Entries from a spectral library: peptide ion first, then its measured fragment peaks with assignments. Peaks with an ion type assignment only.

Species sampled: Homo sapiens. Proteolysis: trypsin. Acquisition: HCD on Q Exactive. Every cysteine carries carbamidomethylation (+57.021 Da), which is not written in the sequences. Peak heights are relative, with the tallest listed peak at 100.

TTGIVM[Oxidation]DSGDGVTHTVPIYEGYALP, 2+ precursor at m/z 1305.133
116.0712 44 y1
136.0764 40 imm Y
203.1034 18 b2
211.1447 51 y2-H2O
229.1560 47 y2
242.1138 21 b3-H2O
260.1248 39 b3
292.1295 52 int GYA
345.2144 54 a4
350.1359 49 int YEG
373.2089 42 b4
374.2110 60 int PIY
405.2132 18 int GYAL
421.1729 23 int EGYA
454.2682 25 b5-H2O
472.2784 27 b5
503.2514 84 int PIYE
560.2758 49 int PIYEG
723.3368 36 int PIYEGY
794.3754 100 b16^2+
890.4270 18 b18-H2O^2+
899.4316 24 b18^2+
907.4554 45 y8-H2O
1036.4772 16 b20-H2O^2+
1045.4954 21 b20^2+
1074.0063 26 b21^2+
1149.5027 18 b12
1182.0396 20 b23-H2O^2+
1191.0454 19 b23^2+
1191.5452 31 b23^2+ isotope
1488.6571 24 b15
1569.7253 39 b16-H2O
1587.7362 100 b16
Probability correct: 0.99

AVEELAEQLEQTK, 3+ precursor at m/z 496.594
101.0716 35 imm Q
102.0556 66 imm E
129.1028 58 y1-H2O
130.0868 26 y1-NH3
143.1184 100 a2
147.1133 44 y1
171.1133 51 b2
248.1614 33 y2
300.1557 15 b3
354.1671 24 int EEL-H2O
358.2102 17 y3-H2O
359.1947 17 y3-NH3
371.1934 13 int EQL
372.1769 13 int EEL
376.2211 18 y3
429.2004 21 b4
487.2523 21 y4-H2O
505.2640 42 y4
542.2842 12 b5
618.3472 46 y5
729.3789 22 y6-NH3
746.4043 12 y6
Probability correct: 0.99

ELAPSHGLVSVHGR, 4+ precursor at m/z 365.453
102.0556 21 a1
110.0719 100 imm H
175.1195 52 y1
185.1055 21 y3^2+
215.1394 19 a2
225.1240 9 b2-H2O
232.1412 25 y2
321.1853 14 y9^3+
327.6883 7 y6^2+
350.1934 17 y10^3+
369.1982 26 y3
382.5450 24 y11^3+
406.2193 8 y12^3+
481.2724 18 y9^2+
524.7847 9 y10^2+
555.2997 25 y5
654.3626 7 y6
824.4760 14 y8
Probability correct: 0.99